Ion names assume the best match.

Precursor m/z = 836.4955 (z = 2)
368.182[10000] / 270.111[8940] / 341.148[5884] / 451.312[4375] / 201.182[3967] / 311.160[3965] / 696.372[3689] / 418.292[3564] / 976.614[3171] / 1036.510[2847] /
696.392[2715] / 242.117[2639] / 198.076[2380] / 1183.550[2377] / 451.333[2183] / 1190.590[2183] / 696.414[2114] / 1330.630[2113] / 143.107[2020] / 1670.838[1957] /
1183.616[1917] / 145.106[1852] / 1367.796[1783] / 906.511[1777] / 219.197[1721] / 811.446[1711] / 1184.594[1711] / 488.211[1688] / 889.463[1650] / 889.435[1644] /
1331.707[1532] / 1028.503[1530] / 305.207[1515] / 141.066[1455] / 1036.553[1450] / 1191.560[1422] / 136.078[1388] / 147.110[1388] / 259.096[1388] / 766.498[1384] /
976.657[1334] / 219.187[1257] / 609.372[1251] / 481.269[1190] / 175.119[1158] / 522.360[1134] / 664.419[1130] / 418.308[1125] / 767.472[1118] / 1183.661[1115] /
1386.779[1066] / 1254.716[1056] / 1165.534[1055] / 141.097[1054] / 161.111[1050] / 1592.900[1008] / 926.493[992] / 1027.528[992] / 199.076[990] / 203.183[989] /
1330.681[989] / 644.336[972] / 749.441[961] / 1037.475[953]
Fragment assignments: y(1) (451.312) | b(1) (418.292) | y(6) (976.614) | b(3) (696.392) | b(5) (906.511) | Imm-Y (136.078) | y(2) (522.360) | y(8) (1254.716) | y(4)-NH3 (749.441)
Sequence: [+304.2054]-LYDPLPFAK[+304.2054] [0.99]
Molecular formula: C67[13C]14H126N16[15N]2O19
Monoisotopic mass: 1670.9857 Da
Matched intensity: 15%
Bonds covered: 5 of 8
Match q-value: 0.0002
Stretches of unproven order: Y2-D3, P4-L5, P6-F7

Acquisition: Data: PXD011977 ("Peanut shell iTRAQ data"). The biological material was derived from Arachis hypogaea. The sample: run type: fraction series; material: shell; extract: high-pH reversed-phase peptide fraction; itraq channels: mixed treatment conditions. Peptides were generated by digestion with trypsin. Measured on TripleTOF 5600.